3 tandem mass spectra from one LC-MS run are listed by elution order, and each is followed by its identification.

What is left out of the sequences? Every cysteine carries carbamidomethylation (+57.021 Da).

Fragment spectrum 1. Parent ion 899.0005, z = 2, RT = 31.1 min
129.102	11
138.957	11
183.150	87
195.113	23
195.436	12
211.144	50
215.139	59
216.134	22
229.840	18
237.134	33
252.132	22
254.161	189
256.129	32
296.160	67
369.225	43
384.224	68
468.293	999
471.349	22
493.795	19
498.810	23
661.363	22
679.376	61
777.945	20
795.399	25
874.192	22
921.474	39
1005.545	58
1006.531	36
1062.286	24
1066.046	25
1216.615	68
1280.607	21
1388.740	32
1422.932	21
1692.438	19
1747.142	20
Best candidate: LPPTPASKPLPDDPRPV (high)
Chemical formula: C82H133N21O24; Stretches of unproven order: L1-P2, P3-T4, P5-K8, P9-L10, P11-D13, P14-R15, P16-V17
Peaks accounted for: 215.139 (y2); 468.293 (y4); 795.399 (y7); 1005.545 (y9); 1388.740 (y13); 211.144 (b2); 183.150 (a2); 195.113 (internal PP); 216.134 (internal SK); 254.161 (internal PR); 256.129 (internal PAS); 296.160 (internal PPT); 384.224 (internal PASK)

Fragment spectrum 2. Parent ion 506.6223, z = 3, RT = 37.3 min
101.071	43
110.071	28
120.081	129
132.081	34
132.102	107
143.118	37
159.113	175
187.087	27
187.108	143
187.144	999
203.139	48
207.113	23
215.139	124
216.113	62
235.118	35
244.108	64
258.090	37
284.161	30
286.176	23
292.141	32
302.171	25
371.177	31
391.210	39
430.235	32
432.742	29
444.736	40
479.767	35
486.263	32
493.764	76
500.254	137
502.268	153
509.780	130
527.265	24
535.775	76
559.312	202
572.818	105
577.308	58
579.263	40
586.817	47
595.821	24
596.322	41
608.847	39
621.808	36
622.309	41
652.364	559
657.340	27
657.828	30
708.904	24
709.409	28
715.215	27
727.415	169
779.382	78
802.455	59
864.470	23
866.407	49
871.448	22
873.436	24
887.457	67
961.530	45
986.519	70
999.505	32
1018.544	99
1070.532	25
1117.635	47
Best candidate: TLSVVGPHPKPCIL (very high)
Chemical formula: C69H116N18O18S; Stretches of unproven order: P9-K10, P11-I13
Peaks accounted for: 132.102 (y1); 502.268 (y4); 727.415 (y6); 864.470 (y7); 432.742 (y7^2+); 961.530 (y8); 1018.544 (y9); 509.780 (y9^2+); 559.312 (y10^2+); 608.847 (y11^2+); 652.364 (y12^2+); 708.904 (y13^2+); 215.139 (b2); 302.171 (b3); 284.161 (b3-18); 187.144 (a2); 159.113 (internal SV-28); 187.108 (internal SV); 235.118 (internal PH); 258.090 (internal PC); 286.176 (internal SVV); 292.141 (internal GPH); 371.177 (internal PCI); 391.210 (internal VGPH); 596.322 (internal PKPCI); 110.071 (immonium H); 709.409 (y13^2+ iso1)

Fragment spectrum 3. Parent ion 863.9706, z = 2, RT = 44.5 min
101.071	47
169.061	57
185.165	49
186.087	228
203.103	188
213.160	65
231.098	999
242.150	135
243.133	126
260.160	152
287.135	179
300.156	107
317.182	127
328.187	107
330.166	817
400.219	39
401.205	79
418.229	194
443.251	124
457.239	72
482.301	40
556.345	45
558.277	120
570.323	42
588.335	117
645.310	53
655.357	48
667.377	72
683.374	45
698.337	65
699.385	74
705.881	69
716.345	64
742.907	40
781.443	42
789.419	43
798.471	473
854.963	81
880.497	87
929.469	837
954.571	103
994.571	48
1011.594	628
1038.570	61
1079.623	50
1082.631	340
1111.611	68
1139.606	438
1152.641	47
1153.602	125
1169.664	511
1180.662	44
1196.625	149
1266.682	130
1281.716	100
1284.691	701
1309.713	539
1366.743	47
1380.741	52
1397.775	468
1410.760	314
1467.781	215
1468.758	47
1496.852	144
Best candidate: TEVLDSAGRPLGLTGQL (very high)
Chemical formula: C74H127N21O26; Stretches of unproven order: T1-E2, P10-L11, Q16-L17
Peaks accounted for: 260.160 (y2); 317.182 (y3); 418.229 (y4); 588.335 (y6); 798.471 (y8); 954.571 (y9); 1011.594 (y10); 1082.631 (y11); 1169.664 (y12); 1284.691 (y13); 1397.775 (y14); 699.385 (y14^2+); 1496.852 (y15); 231.098 (b2); 330.166 (b3); 443.251 (b4); 558.277 (b5); 645.310 (b6); 716.345 (b7); 929.469 (b9); 1139.606 (b11); 1196.625 (b12); 1309.713 (b13); 655.357 (b13^2+); 1410.760 (b14); 705.881 (b14^2+); 1467.781 (b15); 242.150 (y2-18); 243.133 (y2-17); 300.156 (y3-17); 400.219 (y4-18); 401.205 (y4-17); 570.323 (y6-18); 781.443 (y8-17); 994.571 (y10-17); 1152.641 (y12-17); 1266.682 (y13-18); 1380.741 (y14-17); 698.337 (b7-18); 789.419 (b16-18^2+); 203.103 (a2); 1111.611 (a11); 1281.716 (a13); 854.963 (precursor-18^2+); 185.165 (internal VL-28); 186.087 (internal GQ); 213.160 (internal VL); 287.135 (internal TGQ); 328.187 (internal VLD); 482.301 (internal PLGLT); 101.071 (immonium Q)

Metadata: Sample details: run type: standard. How were the ions fragmented? By HCD. These are synthetic peptides, not a digest.